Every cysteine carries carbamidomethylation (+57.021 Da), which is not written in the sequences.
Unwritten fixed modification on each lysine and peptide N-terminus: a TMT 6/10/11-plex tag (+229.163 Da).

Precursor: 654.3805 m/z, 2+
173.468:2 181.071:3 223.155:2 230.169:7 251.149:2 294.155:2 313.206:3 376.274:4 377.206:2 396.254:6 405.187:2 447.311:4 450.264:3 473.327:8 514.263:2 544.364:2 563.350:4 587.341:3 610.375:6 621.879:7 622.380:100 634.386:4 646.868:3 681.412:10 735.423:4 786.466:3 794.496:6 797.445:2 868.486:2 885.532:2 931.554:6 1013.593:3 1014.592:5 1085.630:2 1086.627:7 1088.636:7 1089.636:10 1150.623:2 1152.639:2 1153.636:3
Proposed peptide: M[+15.9949]HLAYAK, near certain
Modified residues: oxidation on M1
Chemical formula: C54[13C]8H100N12[15N]2O14S
Theoretical neutral mass: 1306.7473 Da
Matched intensity: 64%
Protein's organism: Chaetomium thermophilum
Peaks accounted for: 376.274 -> y1 | 447.311 -> y2 | 610.375 -> y3 | 681.412 -> y4 | 794.496 -> y5 | 931.554 -> y6 | 377.206 -> b1 | 514.263 -> b2 | 450.264 -> b2-64 | 563.350 -> b3-64 | 634.386 -> b4-64 | 797.445 -> b5-64 | 868.486 -> b6-64 | 622.380 -> parent-64^2 | 230.169 -> tag ion

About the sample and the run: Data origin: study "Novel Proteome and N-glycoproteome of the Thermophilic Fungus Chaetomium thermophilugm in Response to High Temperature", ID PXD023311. Sample from Thermochaetoides thermophila. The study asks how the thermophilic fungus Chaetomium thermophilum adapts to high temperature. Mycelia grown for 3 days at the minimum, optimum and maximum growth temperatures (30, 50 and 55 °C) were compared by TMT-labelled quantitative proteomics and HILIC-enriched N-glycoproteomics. The sample: strain: CGMCC 3.17990; material: mycelium; medium: CCM medium; time: 3 days growth; temperature: 30, 50 and 55 °C mixed in one TMT set; fraction: 17. Enzyme used for proteolysis: trypsin. The spectra come from Q Exactive Plus, and fragmentation was by HCD.